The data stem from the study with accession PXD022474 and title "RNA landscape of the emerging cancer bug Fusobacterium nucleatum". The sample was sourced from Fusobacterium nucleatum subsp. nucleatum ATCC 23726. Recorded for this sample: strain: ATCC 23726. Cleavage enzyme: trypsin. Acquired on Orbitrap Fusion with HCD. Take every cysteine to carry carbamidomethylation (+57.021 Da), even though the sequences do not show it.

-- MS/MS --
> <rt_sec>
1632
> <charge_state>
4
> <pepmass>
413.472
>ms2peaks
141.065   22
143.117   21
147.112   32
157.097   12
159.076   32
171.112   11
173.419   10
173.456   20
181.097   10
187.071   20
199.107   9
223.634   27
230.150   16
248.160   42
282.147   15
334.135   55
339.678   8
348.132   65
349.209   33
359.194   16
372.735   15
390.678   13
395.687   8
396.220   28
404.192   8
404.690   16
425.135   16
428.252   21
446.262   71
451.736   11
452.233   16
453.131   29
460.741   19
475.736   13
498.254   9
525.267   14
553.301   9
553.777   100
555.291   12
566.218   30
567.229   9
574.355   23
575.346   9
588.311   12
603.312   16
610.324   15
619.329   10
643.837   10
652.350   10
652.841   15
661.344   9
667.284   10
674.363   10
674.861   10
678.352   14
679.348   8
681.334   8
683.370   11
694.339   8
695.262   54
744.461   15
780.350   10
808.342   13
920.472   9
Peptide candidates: unidentified
Neutral mass: 1649.859 Da